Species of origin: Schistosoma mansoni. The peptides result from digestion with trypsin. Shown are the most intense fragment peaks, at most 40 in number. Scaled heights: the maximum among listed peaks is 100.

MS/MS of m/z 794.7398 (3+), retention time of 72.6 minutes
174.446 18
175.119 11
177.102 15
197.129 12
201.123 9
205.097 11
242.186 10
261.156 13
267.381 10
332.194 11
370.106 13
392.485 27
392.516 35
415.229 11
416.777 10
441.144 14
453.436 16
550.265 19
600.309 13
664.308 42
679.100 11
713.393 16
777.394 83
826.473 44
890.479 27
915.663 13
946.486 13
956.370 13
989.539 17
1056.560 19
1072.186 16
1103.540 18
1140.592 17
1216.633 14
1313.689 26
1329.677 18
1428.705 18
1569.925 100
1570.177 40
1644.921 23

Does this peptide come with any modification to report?
Yes: oxidation on M17.

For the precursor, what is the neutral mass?
Neutral mass = 3 × (m/z − 1.00728) = 2381.198 Da.

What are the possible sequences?
LKIDQLDETWSYLINAM(ox)ANK - confident

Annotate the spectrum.
b2 (242.186); y2 (261.156); y3 (332.194); y4-CH4SO (415.229); y5 (550.265); y6-CH4SO (600.309); y6 (664.308); y7-CH4SO (713.393); y7 (777.394); b7 (826.473); y8 (890.479); y9-CH4SO (989.539); b9 (1056.560); y10 (1140.592); b11 (1329.677)

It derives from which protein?
Spectrin alpha chain (A0A5K4F8H0), residues 653 to 672.

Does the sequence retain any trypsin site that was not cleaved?
1 missed, following K2.

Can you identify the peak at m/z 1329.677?
The ion observed at m/z 1329.677 is b11. It represents the first 11 residues (LKIDQLDETWS), charge 1+.